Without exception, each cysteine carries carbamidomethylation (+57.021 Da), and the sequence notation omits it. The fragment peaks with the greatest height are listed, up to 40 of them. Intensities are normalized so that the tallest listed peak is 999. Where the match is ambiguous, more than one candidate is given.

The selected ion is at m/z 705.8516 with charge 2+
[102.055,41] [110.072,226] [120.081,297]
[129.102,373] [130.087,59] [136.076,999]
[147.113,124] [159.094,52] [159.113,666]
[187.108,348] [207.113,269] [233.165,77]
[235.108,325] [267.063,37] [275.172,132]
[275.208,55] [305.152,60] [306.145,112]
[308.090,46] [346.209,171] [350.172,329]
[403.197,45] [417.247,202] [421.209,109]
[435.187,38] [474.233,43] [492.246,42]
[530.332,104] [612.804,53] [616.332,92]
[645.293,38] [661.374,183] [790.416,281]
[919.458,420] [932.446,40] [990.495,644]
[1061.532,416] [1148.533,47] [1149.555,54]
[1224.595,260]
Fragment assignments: {"y1 +K": 147.113, "y3 +GA": 275.172, "y4 +A": 346.209, "y5 +A": 417.247, "y6 +L": 530.332, "y7 +M": 661.374, "y8 +E": 790.416, "y9 +E": 919.458, "y10 +A": 990.495, "y11 +A": 1061.532, "y12 +Y": 1224.595, "y12++": 612.804, "b2 +SV": 187.108, "b3 +Y": 350.172, "b4 +A": 421.209, "b5 +A": 492.246, "y1-H2O": 129.102, "y1-NH3": 130.087, "b4-H2O": 403.197, "b5-H2O": 474.233, "a2": 159.113, "int. YA-CO": 207.113, "int. YA": 235.108, "int. YAA": 306.145, "int. YAAE": 435.187, "immonium E": 102.055, "immonium Y": 136.076}
Best match: SVYAAEEMLAAGAK (very high)
Mods: none; Calculated mass: 1409.6861 Da; Error: +1.8 ppm; Bonds covered: 11 of 13; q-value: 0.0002; Neutral mass: 1409.689 Da; Order not fixed by the main ion series: S1-V2, G12-A13

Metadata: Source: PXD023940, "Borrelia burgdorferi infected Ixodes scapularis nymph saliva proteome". Peptides were produced with trypsin as the protease. The instrument in this experiment was Q Exactive.